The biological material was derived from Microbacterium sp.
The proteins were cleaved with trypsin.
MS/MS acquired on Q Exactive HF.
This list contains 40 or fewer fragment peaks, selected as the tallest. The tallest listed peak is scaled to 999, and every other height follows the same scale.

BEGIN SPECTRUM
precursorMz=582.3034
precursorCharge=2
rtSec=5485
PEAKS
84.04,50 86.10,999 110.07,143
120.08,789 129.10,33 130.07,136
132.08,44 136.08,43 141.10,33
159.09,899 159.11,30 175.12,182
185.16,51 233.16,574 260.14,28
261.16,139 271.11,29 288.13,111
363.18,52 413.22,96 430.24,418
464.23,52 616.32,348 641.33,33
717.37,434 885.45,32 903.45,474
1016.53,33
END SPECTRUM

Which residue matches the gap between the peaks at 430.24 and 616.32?
The gap is 186.08, which matches tryptophan (W), residue mass 186.08.

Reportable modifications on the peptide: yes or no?
No modifications to list.

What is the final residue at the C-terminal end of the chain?
Residue: arginine (R).

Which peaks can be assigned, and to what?
- y1 +R, 175.12
- y4 +PAS, 430.24
- y5 +W, 616.32
- y6 +T, 717.37
- y7 +W, 903.45
- y8 +L, 1016.53
- b2 +FL, 261.16
- y4-NH3, 413.22
- y7-H2O, 885.45
- a2, 233.16
- WT-CO internal, 260.14
- WT internal, 288.13
- immonium L/I, 86.10
- immonium F, 120.08
- immonium W, 159.09

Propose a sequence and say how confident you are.
FLWTWPASR
Match confidence: secure, 99%
Next best: nothing close